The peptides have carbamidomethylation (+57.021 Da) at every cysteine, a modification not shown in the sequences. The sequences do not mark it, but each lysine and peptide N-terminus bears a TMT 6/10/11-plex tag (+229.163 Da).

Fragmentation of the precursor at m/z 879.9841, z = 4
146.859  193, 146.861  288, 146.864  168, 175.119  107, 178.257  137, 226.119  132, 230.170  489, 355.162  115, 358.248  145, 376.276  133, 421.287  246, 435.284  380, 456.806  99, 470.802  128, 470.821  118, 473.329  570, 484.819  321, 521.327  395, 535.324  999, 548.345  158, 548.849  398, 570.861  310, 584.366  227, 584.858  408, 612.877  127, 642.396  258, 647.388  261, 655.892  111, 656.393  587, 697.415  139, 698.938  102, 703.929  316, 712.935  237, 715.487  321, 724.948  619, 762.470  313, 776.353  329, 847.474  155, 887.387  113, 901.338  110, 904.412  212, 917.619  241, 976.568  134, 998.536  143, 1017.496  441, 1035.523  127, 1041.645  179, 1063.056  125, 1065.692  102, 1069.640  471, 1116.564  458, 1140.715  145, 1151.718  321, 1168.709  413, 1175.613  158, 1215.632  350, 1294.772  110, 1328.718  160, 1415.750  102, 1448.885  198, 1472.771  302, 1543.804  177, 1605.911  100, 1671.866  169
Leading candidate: QKPQEVPQENGMEDPSISFSKPK
Confidence: secure
Calculated mass: 3515.9105 Da
Mass error: -0.9 ppm
Matched intensity: 41%
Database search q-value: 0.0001
Protein: Nucleolar protein 56 (NOP56, O00567)
Protein positions: 485-507
Precursor neutral mass: 3515.907 Da
Order not fixed by the main ion series: Q1-K2, P3-Q4, P7-Q8, E9-G11, M12-D14, P15-I17, S18-F19, S20-K21
Labelled peaks: 230.170 = cleaved tag, 355.162 = int(PQE), 358.248 = b2++, 376.276 = y1, 470.802 = b4++, 473.329 = y2, 535.324 = b5++, 584.858 = b6++, 697.415 = b8++, 715.487 = b2, 724.948 = y9++, 847.474 = b11++, 917.619 = y4, 1041.645 = a5, 1069.640 = b5, 1140.715 = a6, 1151.718 = y6, 1168.709 = b6, 1215.632 = y18-H2O++, 1448.885 = y9

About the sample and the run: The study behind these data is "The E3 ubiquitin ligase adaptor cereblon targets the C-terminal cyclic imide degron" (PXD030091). The study's record names Homo sapiens and Bos taurus. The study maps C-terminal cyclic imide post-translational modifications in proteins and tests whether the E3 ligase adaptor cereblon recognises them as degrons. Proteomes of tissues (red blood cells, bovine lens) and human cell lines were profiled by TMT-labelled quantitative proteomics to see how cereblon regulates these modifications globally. The sample: strain: HEK293T; material: cells. Digestion: trypsin. Which instrument and fragmentation? Orbitrap Fusion Lumos and HCD.